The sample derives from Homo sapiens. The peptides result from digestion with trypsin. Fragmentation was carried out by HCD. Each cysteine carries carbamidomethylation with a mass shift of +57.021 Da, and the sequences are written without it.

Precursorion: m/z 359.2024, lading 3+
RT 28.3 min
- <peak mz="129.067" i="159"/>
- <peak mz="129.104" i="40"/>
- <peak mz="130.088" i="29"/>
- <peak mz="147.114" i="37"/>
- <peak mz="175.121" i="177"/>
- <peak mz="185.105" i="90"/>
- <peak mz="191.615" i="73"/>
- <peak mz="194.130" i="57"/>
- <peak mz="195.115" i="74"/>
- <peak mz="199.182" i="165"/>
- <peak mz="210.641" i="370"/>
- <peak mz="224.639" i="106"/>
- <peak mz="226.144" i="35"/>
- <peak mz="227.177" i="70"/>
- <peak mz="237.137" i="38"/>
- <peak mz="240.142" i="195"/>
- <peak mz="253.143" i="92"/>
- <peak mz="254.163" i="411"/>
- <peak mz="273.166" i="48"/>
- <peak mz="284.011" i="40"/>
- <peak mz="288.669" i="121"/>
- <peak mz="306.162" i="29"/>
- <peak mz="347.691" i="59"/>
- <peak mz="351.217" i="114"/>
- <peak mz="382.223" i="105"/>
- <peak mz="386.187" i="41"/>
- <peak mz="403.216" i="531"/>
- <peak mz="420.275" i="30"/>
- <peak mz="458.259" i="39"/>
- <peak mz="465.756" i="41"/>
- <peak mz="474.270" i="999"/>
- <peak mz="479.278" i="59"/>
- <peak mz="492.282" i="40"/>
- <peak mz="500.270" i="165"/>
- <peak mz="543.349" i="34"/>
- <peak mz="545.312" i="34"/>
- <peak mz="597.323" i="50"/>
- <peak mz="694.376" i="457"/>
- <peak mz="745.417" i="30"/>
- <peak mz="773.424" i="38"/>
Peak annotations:
y(8) 2+ 474.270
y(3) 403.216
y(6) 694.376
int PR 254.163
b(5) 2+ 240.142
y(1) 175.121
y(4) 500.270
b(2) 129.067
b(6) 2+ 288.669
int PRP 351.217
b(4) 382.223
int PP 195.115
b(4) 2+ 191.615
y(6) 2+ 347.691
b(5) 479.278
y(5) 597.323
y(3)-NH3 386.187
y(8)-NH3 2+ 465.756
y(2) 306.162
Leading candidate: GAPRPPPPMR
Conf.: high
Next best: none
Explained intensity: 73%
Bonds covered: 7 of 9
From protein: WD repeat-containing protein 86 (WDR86, Q86TI4)
Location: 347-356
Precursor neutral mass: 1074.585 Da